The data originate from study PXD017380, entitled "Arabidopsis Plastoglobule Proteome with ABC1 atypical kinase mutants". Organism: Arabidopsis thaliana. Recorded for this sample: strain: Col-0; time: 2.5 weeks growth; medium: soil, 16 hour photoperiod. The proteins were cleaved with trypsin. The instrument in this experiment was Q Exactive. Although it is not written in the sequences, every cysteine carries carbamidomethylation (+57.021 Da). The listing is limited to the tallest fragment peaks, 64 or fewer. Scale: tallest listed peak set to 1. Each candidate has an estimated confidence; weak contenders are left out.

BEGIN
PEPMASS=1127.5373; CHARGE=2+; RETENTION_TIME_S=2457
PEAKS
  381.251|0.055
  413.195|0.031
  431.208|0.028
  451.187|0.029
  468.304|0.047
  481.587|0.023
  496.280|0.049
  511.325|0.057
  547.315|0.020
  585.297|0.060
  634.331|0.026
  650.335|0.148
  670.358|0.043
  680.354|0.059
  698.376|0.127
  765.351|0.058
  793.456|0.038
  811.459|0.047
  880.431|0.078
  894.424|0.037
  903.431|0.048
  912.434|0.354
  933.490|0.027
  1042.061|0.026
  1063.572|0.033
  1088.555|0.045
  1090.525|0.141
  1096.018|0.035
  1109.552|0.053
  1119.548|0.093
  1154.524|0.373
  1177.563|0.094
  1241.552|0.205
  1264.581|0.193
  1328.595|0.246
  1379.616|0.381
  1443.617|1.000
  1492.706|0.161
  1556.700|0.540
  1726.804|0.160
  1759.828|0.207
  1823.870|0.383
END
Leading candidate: LTESPGLIN(+0.98)SSPYEDGWM(+15.99)IK
Assignment confidence: favoured, 70%
Alternatives: LTESPGLIN(+0.98)SSPYEDGW(+15.99)MIK [outside chance, 25%]
Same sequence; the site is what is uncertain.
Fragment assignments (best match): int. PGLI = 381.251 | int. PGLIN(+0.98) = 496.280 | b6 = 585.297 | y5 = 650.335 | b7 = 698.376 | b8-H2O = 793.456 | b8 = 811.459 | y16-CH4SO^2 = 880.431 | y16-H2O^2 = 903.431 | y16^2 = 912.434 | y9-CH4SO = 1090.525 | y9 = 1154.524 | y10-CH4SO = 1177.563 | y10 = 1241.552 | y11 = 1328.595 | y12-CH4SO = 1379.616 | y12 = 1443.617 | y13-CH4SO = 1492.706 | y13 = 1556.700 | y15 = 1726.804 | y16 = 1823.870